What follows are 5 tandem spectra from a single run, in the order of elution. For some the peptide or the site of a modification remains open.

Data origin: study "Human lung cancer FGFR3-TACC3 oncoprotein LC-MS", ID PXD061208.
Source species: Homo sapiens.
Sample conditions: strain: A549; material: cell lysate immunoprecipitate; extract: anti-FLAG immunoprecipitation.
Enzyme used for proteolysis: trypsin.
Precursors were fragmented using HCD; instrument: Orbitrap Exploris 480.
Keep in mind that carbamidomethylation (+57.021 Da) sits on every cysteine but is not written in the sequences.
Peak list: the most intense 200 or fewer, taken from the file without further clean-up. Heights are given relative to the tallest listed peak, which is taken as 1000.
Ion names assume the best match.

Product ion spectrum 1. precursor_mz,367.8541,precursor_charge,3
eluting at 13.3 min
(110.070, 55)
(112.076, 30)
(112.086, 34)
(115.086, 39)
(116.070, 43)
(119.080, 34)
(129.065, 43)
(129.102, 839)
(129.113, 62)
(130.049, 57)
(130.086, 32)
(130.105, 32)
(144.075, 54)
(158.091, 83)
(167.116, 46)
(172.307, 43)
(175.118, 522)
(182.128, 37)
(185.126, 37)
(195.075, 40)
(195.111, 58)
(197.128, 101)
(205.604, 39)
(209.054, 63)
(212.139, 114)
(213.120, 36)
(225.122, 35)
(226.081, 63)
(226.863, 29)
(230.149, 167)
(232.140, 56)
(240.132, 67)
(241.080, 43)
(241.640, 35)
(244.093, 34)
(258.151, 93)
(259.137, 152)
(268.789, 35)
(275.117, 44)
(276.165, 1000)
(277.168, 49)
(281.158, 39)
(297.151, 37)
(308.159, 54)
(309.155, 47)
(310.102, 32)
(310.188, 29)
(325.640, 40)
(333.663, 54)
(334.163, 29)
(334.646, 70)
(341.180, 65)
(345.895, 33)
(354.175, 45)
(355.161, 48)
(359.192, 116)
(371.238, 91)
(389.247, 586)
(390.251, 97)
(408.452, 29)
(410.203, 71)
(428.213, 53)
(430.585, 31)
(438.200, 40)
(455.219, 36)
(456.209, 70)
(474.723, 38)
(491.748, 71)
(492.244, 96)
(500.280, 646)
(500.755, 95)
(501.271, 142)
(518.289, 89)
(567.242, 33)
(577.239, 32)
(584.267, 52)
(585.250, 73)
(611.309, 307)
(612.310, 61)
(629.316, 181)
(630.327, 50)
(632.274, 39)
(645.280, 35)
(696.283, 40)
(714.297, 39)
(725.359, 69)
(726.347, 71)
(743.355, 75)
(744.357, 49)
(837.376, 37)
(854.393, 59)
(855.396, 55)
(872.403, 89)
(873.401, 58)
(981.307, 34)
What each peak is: 175.118 [y1], 276.165 [y2], 389.247 [y3], 518.289 [y4], 629.316 [y5], 743.355 [y6], 872.403 [y7], 500.755 [y8++], 230.149 [b2], 359.192 [b3], 584.267 [b5], 158.091 [y1-NH3], 258.151 [y2-H2O], 259.137 [y2-NH3], 371.238 [y3-H2O], 500.280 [y4-H2O], 501.271 [y4-NH3], 611.309 [y5-H2O], 725.359 [y6-H2O], 726.347 [y6-NH3], 854.393 [y7-H2O], 491.748 [y8-H2O++], 492.244 [y8-NH3++], 212.139 [b2-H2O], 213.120 [b2-NH3], 341.180 [b3-H2O], 455.219 [b4-H2O], 456.209 [b4-NH3], 567.242 [b5-NH3], 696.283 [b6-NH3], 226.081 [internal NE(-h2o)], 241.080 [internal E(-h2o)E], 244.093 [internal EN], 112.086 [imm R-NH3], 129.113 [imm R], 277.168 [y2 13C], 390.251 [y3 13C], 612.310 [y5-H2O 13C], 744.357 [y6 13C], 855.396 [y7-H2O 13C], 873.401 [y7 13C]
ID: TKENE(-h2o)ELTR
P(correct): 0.80
Could also be: TKENEE(-h2o)LTR (prob. 0.10)
Protein: Transforming acidic coiled-coil-containing protein 3 (TACC3, Q9Y6A5)

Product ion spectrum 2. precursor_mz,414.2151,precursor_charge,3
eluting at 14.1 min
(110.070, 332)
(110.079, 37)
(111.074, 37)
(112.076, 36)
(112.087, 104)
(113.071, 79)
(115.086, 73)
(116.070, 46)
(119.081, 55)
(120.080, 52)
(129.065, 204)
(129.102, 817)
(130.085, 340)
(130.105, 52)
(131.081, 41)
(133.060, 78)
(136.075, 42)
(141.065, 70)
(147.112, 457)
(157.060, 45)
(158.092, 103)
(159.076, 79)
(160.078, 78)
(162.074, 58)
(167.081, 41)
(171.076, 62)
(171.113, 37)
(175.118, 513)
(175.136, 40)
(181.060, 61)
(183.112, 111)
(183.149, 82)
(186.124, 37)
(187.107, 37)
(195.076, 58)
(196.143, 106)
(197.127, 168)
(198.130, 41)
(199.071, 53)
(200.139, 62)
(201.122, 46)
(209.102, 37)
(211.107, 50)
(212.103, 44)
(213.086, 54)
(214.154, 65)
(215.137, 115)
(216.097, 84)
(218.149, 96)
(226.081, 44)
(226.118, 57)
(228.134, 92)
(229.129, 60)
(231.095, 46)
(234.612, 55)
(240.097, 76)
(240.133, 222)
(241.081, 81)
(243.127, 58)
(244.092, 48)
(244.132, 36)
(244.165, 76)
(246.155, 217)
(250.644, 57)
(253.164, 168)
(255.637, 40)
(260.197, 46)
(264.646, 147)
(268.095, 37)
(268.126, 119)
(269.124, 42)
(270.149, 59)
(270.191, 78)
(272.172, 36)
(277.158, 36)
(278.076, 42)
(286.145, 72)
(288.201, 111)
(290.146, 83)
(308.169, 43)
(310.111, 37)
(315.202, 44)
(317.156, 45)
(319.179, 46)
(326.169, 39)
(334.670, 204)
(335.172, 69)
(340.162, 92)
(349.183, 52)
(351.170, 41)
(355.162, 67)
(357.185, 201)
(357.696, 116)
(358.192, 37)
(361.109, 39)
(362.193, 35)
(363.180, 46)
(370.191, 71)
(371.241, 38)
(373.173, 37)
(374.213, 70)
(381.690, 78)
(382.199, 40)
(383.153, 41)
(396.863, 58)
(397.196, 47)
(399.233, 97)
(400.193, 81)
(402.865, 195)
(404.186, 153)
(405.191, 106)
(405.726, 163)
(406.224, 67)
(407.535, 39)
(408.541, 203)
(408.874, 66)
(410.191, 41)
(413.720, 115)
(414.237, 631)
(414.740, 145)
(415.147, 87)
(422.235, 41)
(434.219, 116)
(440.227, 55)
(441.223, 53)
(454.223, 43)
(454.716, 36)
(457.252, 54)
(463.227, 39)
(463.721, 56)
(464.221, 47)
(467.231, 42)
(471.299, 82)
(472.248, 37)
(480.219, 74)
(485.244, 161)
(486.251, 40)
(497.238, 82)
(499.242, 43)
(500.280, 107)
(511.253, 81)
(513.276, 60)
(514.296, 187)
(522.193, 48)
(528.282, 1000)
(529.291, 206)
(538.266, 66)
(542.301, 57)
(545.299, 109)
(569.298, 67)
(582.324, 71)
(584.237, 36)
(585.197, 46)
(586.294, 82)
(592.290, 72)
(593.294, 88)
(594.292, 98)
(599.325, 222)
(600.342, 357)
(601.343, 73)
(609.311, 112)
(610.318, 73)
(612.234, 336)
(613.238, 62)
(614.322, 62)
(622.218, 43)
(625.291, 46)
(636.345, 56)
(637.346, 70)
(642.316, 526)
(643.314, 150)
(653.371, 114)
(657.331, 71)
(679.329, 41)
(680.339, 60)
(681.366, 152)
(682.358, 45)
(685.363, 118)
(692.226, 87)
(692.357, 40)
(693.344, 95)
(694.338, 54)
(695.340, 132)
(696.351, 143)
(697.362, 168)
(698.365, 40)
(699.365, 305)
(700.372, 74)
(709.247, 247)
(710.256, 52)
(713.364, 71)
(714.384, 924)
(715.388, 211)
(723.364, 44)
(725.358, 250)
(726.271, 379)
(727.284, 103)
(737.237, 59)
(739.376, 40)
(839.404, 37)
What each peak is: 175.118 [y1], 246.155 [y2], 374.213 [y3], 457.252 [y4], 229.129 [y4++], 599.325 [y6], 270.191 [b2], 399.233 [b3], 528.282 [b4], 264.646 [b4++], 642.316 [b5], 713.364 [b6], 357.185 [b6++], 434.219 [b8++], 158.092 [y1-NH3], 440.227 [y4-NH3], 696.351 [y7-NH3], 253.164 [b2-NH3], 511.253 [b4-NH3], 255.637 [b4-H2O++], 625.291 [b5-NH3], 695.340 [b6-H2O], 371.241 [a3], 500.280 [a4], 614.322 [a5], 685.363 [a6], 408.541 [prec-NH3+++], 226.118 [internal AAT(-h2o)], 340.162 [internal NAAT(-h2o)], 112.087 [imm R-NH3], 408.874 [prec-NH3+++ 13C], 643.314 [b5 13C]
ID: LREENAAT(-h2o)QAR
P(correct): 0.80
Could also be: nothing close

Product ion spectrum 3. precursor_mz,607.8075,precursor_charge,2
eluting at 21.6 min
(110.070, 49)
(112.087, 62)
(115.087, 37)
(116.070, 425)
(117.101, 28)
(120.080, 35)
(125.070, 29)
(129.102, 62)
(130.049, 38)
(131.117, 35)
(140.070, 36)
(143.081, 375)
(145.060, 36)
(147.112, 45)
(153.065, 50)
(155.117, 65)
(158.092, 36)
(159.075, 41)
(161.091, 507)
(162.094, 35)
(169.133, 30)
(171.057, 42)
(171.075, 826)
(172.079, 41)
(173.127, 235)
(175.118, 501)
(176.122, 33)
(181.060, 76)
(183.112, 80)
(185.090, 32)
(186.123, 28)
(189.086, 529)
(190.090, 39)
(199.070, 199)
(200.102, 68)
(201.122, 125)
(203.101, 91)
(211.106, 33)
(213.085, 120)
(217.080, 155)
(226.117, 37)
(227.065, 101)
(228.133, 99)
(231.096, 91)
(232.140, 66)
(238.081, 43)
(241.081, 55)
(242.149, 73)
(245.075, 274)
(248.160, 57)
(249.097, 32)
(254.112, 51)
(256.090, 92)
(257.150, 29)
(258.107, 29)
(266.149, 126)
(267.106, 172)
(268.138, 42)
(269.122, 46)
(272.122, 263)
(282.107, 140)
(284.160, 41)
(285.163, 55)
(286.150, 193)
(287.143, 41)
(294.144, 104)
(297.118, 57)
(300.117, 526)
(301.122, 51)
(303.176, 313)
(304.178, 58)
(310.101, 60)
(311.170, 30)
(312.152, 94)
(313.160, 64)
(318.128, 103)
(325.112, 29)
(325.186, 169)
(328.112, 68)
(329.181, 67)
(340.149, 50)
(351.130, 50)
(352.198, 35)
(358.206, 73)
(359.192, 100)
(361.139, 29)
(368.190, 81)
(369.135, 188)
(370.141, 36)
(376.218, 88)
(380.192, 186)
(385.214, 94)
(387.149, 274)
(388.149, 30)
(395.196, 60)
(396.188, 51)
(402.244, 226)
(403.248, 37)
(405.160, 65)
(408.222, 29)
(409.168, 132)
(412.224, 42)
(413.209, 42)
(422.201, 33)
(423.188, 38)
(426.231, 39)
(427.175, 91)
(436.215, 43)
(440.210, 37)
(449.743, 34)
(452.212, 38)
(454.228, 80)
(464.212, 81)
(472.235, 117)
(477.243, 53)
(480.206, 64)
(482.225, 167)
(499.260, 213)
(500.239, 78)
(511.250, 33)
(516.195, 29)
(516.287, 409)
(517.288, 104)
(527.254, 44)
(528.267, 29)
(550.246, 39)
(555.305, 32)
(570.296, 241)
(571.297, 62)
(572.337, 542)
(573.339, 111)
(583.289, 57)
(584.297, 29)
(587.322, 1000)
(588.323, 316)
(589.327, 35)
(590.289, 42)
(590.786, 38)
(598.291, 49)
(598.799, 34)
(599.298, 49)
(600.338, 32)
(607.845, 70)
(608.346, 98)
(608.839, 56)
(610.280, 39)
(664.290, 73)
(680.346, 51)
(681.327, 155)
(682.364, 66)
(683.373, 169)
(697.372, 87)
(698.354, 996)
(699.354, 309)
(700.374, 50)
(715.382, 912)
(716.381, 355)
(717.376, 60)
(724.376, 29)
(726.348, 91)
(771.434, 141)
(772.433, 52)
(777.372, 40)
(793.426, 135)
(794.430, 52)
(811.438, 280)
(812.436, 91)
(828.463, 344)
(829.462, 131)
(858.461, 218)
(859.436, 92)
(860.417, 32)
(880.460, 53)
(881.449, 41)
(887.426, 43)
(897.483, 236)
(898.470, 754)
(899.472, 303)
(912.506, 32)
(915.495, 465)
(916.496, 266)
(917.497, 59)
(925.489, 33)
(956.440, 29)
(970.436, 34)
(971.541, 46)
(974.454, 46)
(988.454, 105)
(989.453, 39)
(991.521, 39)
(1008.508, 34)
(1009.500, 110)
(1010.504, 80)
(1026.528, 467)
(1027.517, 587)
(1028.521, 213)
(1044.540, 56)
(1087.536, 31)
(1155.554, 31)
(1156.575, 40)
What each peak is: 175.118 [y1], 303.176 [y2], 402.244 [y3], 516.287 [y4], 587.322 [y5], 715.382 [y6], 828.463 [y7], 915.495 [y8], 1026.528 [y9], 189.086 [b2], 300.117 [b3], 387.149 [b4], 158.092 [y1-NH3], 285.163 [y2-H2O], 286.150 [y2-NH3], 385.214 [y3-NH3], 499.260 [y4-NH3], 570.296 [y5-NH3], 698.354 [y6-NH3], 811.438 [y7-NH3], 897.483 [y8-H2O], 898.470 [y8-NH3], 449.743 [y8-NH3++], 1008.508 [y9-H2O], 1009.500 [y9-NH3], 171.075 [b2-H2O], 282.107 [b3-H2O], 369.135 [b4-H2O], 482.225 [b5-H2O], 610.280 [b6-H2O], 161.091 [a2], 272.122 [a3], 173.127 [internal SL-CO], 181.060 [internal E(-h2o)S-H2O], 183.112 [internal SL-H2O], 185.090 [internal TE(-h2o)-CO], 199.070 [internal E(-h2o)S], 200.102 [internal QA], 201.122 [internal SL], 213.085 [internal TE(-h2o)], 228.133 [internal VQ], 242.149 [internal LQ], 294.144 [internal E(-h2o)SL-H2O], 311.170 [internal SLQ-H2O], 312.152 [internal E(-h2o)SL], 329.181 [internal SLQ], 413.209 [internal QANV], 440.210 [internal E(-h2o)SLQ], 112.087 [imm R-NH3], 162.094 [a2 13C], 172.079 [b2-H2O 13C], 176.122 [y1 13C], 190.090 [b2 13C], 301.122 [b3 13C], 304.178 [y2 13C], 370.141 [b4-H2O 13C], 388.149 [b4 13C], 403.248 [y3 13C], 517.288 [y4 13C], 571.297 [y5-NH3 13C], 588.323 [y5 13C], 589.327 [y5 13C2], 699.354 [y6-NH3 13C], 716.381 [y6 13C], 812.436 [y7-NH3 13C], 829.462 [y7 13C], 899.472 [y8-NH3 13C], 916.496 [y8 13C], 917.497 [y8 13C2], 1010.504 [y9-NH3 13C]
ID: STE(-h2o)SLQANVQR
P(correct): 0.45
Could also be: ST(-h2o)ESLQANVQR (prob. 0.20); S(-h2o)TESLQANVQR (prob. 0.15); STES(-h2o)LQANVQR (prob. 0.10)
Protein: Large ribosomal subunit protein eL13 (RPL13, P26373)

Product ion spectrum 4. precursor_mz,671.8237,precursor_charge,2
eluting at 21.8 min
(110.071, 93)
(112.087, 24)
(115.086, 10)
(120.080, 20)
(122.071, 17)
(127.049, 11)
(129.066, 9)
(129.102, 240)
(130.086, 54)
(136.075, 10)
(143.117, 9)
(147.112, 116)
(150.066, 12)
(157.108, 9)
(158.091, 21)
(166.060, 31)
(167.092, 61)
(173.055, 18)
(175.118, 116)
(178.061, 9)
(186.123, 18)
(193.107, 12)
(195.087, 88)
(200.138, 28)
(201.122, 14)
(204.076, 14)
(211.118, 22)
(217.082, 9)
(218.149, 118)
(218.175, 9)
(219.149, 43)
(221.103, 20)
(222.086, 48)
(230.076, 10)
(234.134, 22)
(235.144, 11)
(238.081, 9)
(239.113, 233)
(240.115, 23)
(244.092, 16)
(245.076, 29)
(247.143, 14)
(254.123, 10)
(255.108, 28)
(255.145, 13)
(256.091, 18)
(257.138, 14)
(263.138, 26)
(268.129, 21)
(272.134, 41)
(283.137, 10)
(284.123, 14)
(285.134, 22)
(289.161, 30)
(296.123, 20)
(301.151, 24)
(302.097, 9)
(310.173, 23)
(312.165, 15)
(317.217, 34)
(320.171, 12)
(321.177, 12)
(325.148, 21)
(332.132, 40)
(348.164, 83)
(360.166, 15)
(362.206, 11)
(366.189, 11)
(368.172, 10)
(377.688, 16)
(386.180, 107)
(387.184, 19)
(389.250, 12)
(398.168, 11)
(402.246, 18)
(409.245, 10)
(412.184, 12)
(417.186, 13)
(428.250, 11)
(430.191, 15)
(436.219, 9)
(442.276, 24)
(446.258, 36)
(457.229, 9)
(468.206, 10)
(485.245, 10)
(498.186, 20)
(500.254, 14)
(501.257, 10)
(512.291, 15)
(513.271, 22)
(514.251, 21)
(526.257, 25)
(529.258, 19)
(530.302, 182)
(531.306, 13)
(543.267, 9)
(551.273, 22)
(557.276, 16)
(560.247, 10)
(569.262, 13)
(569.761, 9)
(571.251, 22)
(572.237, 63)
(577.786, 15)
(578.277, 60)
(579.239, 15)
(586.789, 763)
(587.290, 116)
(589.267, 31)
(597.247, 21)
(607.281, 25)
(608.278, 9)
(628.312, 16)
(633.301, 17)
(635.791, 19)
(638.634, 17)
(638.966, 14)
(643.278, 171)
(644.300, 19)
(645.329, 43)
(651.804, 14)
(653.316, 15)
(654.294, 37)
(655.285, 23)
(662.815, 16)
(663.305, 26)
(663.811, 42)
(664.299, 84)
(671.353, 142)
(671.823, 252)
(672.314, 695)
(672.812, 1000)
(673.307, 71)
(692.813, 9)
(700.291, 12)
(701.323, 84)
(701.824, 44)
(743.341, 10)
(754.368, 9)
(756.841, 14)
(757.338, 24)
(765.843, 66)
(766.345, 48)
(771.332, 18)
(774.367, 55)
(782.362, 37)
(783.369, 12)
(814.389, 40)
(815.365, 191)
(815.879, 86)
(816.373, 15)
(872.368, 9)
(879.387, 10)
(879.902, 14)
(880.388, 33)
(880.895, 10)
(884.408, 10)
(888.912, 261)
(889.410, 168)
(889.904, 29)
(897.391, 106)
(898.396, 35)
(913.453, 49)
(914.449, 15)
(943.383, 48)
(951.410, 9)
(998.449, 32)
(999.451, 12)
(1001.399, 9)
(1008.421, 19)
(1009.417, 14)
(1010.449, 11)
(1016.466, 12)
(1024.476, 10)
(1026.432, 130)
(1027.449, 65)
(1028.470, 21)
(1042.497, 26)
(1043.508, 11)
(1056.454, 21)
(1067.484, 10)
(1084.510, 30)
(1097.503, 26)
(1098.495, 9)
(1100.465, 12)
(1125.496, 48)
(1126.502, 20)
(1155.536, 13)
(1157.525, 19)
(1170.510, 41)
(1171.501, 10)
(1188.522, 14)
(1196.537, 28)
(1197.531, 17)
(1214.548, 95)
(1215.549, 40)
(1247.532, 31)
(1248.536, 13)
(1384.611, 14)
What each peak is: 147.112 [y1], 218.149 [y2], 317.217 [y3], 446.258 [y4], 814.389 [y8], 913.453 [y9], 457.229 [y9++], 1042.497 [y10], 1157.525 [y11], 1214.548 [y12], 186.123 [b2], 301.151 [b3], 430.191 [b4], 529.258 [b5], 782.362 [b8], 897.391 [b9], 1026.432 [b10], 1125.496 [b11], 1196.537 [b12], 129.102 [y1-H2O], 130.086 [y1-NH3], 200.138 [y2-H2O], 201.122 [y2-NH3], 428.250 [y4-H2O], 283.137 [b3-H2O], 284.123 [b3-NH3], 412.184 [b4-H2O], 879.387 [b9-H2O], 1008.421 [b10-H2O], 754.368 [a8], 1097.503 [a11], 662.815 [prec-H2O++], 663.305 [prec-NH3++], 671.823 [prec++], 783.369 [b8 13C], 898.396 [b9 13C], 914.449 [y9 13C], 1009.417 [b10-H2O 13C], 1043.508 [y10 13C], 1126.502 [b11 13C], 1197.531 [b12 13C], 1215.549 [y12 13C]
ID: KGDEVD(-h2o)GVDEVAK
P(correct): 0.70
Could also be: KGDEVDGVD(-h2o)EVAK (prob. 0.20)
Protein: Poly [ADP-ribose] polymerase 1 (PARP1, P09874)

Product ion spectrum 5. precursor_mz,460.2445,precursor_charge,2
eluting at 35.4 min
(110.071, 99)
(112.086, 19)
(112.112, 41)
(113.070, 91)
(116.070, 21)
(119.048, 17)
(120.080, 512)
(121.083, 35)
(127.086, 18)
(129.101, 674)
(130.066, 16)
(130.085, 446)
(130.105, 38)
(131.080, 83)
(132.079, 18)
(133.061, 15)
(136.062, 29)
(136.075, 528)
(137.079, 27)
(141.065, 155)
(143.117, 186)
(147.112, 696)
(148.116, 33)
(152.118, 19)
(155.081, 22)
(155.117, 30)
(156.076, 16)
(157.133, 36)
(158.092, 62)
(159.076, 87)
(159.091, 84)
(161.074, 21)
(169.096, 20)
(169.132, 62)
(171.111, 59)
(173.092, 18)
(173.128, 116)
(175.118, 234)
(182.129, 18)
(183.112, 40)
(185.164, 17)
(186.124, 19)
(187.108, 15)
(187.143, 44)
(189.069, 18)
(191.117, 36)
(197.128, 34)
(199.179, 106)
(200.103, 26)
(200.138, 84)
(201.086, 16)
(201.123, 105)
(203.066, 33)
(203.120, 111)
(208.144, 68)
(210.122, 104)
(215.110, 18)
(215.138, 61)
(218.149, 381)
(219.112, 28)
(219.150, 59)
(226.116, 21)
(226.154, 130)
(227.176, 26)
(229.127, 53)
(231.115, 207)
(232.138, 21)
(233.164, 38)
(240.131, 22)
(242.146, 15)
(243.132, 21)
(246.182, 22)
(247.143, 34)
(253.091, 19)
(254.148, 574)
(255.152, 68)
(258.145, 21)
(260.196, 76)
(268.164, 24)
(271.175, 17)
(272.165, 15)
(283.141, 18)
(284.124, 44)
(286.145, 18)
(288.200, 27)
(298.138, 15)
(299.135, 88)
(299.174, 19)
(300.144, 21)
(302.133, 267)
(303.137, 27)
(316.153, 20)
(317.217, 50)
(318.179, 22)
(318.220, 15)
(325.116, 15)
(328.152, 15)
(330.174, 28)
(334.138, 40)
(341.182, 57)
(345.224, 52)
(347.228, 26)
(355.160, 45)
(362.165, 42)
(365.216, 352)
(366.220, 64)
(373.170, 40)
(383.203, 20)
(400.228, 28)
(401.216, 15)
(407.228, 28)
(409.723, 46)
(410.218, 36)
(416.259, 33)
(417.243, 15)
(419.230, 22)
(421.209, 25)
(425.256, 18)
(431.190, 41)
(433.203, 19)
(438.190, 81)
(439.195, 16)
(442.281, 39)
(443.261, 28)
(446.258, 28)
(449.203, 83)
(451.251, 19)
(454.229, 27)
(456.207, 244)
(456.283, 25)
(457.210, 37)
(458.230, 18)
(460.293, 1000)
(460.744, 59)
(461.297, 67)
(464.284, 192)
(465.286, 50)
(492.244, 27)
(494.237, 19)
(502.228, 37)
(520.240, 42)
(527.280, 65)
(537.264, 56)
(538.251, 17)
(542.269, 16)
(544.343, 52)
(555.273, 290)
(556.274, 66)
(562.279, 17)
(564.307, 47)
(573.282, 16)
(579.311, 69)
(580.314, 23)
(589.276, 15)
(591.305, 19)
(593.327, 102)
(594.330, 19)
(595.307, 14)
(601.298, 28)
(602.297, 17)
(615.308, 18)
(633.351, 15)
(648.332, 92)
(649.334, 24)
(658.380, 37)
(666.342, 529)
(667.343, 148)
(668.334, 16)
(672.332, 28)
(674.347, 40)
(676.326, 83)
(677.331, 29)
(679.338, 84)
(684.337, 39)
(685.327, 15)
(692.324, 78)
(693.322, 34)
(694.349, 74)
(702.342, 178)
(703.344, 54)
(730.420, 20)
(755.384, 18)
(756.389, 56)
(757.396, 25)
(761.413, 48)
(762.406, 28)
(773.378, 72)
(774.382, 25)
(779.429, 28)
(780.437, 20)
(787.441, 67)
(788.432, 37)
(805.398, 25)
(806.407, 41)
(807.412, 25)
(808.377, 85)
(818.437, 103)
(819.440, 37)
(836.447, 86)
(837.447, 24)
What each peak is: 147.112 [y1], 218.149 [y2], 365.216 [y3], 464.284 [y4], 579.311 [y5], 666.342 [y6], 779.429 [y7], 836.447 [y8], 141.065 [b2], 254.148 [b3], 341.182 [b4], 456.207 [b5], 555.273 [b6], 702.342 [b7], 773.378 [b8], 129.101 [y1-H2O], 130.085 [y1-NH3], 200.138 [y2-H2O], 201.123 [y2-NH3], 562.279 [y5-NH3], 648.332 [y6-H2O], 761.413 [y7-H2O], 762.406 [y7-NH3], 818.437 [y8-H2O], 409.723 [y8-H2O++], 410.218 [y8-NH3++], 537.264 [b6-H2O], 684.337 [b7-H2O], 113.070 [a2], 226.154 [a3], 527.280 [a6], 674.347 [a7], 143.117 [internal GI-CO], 171.111 [internal GI], 191.117 [internal FA-CO], 203.066 [internal SD], 219.112 [internal FA], 219.150 [internal VF-CO], 240.131 [internal GIS-H2O], 247.143 [internal VF], 258.145 [internal GIS], 284.124 [internal SDV-H2O], 302.133 [internal SDV], 318.179 [internal VFA], 373.170 [internal GISD], 433.203 [internal DVFA], 449.203 [internal SDVF], 120.080 [imm F], 121.083 [imm F 13C], 130.105 [y1-H2O 13C], 148.116 [y1 13C], 255.152 [b3 13C], 303.137 [internal SDV 13C], 366.220 [y3 13C], 457.210 [b5 13C], 465.286 [y4 13C], 556.274 [b6 13C], 580.314 [y5 13C], 649.334 [y6-H2O 13C], 667.343 [y6 13C], 703.344 [b7 13C], 774.382 [b8 13C], 780.437 [y7 13C], 819.440 [y8-H2O 13C], 837.447 [y8 13C]
ID: T(-h2o)GISDVFAK
P(correct): 0.70
Could also be: TGIS(-h2o)DVFAK (prob. 0.10)